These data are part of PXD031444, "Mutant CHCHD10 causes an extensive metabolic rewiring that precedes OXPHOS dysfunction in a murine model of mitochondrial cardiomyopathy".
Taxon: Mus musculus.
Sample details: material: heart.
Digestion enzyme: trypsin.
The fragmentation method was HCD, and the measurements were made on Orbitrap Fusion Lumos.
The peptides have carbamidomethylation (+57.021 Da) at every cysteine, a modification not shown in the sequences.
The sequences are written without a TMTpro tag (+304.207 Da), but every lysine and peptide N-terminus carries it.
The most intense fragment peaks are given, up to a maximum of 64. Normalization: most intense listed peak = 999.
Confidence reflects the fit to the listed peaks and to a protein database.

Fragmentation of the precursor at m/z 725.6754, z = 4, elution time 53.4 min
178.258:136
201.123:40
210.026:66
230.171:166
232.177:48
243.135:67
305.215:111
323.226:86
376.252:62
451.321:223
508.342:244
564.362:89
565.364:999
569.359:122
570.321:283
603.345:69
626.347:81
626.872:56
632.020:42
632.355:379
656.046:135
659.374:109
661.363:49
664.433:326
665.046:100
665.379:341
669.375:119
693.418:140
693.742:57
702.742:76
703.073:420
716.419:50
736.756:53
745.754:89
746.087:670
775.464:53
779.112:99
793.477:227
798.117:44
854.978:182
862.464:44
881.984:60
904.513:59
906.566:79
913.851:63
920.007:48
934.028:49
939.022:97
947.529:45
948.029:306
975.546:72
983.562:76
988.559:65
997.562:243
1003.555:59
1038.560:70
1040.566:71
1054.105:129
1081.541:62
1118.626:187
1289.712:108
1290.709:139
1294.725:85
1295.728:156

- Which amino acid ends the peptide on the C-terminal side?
  Lysine, symbol K.

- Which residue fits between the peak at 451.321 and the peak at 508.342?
  Between the peaks lies a gap of 57.021, matching glycine (G), for which the residue mass is 57.021.

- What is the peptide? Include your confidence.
  ATLKDDRGQDVSVLEVGGK, probability 0.99

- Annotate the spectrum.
  y3 at 565.36; b15^3 at 746.09; b14^3 at 703.07; b12^3 at 632.36; b13^3 at 665.38; y4 at 664.43; b12^2 at 948.03; b10^3 at 570.32; y2 at 508.34; b13^2 at 997.56; y5 at 793.48; y1 at 451.32; b15^2 at 1118.63; b10^2 at 854.98; b14^2 at 1054.11; b5^2 at 569.36; whole tag at 305.22; b16^3 at 779.11; b12-H2O^2 at 939.02; y6 at 906.57; b11^3 at 603.35; internal LE at 243.14; b13-H2O^2 at 988.56; b1 at 376.25; y14^2 at 881.98; b11^2 at 904.51; b6^2 at 626.87; y5-H2O at 775.46; b17^3 at 798.12

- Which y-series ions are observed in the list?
  y1, y2, y3, y4, y5, y6 and y14.

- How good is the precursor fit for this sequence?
  The calculated m/z equals 725.6722; accordingly, the error equals +4.4 ppm.

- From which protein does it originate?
  Myomesin 2 (Myom2, Q14BI5), residues 1200 to 1218.